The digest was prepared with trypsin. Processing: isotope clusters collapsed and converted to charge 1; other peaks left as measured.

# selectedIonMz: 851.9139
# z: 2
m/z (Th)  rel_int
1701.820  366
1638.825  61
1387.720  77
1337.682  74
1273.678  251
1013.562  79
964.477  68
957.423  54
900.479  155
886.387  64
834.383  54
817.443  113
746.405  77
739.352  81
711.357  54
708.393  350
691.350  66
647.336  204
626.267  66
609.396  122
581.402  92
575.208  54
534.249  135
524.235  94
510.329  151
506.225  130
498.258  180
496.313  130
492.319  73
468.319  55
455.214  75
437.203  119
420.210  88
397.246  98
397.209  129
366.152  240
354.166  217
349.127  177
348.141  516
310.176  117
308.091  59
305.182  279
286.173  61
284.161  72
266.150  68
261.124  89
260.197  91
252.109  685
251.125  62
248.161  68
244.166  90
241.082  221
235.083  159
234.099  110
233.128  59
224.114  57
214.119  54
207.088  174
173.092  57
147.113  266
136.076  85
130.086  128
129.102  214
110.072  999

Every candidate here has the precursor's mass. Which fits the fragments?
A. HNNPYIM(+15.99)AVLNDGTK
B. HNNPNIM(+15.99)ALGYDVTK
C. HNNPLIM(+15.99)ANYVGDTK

Candidate A: HNNPYIM(+15.99)AVLNDGTK. Count of matched b and y ions: 16 for A, 5 for B and 6 for C.

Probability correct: 0.99
Fragment ions: 110.072 immonium H; 129.102 y1-H2O; 130.086 y1-NH3; 136.076 immonium Y; 147.113 y1; 224.114 a2; 233.128 internal-PY-CO; 234.099 b2-H2O; 235.083 b2-NH3; 248.161 y2; 252.109 b2; 261.124 internal-PY; 305.182 y3; 348.141 b3-H2O; 349.127 b3-NH3; 366.152 b3; 420.210 y4; 534.249 y5; 626.267 b5; 647.336 y6; 691.350 internal-PYIM(+15.99)AV; 711.357 a6; 739.352 b6; 746.405 y7; 817.443 y8; 886.387 b7; 900.479 y9-CH4SO; 957.423 b8; 964.477 y9; 1013.562 y10-CH4SO; 1273.678 y12-CH4SO; 1337.682 y12; 1387.720 y13-CH4SO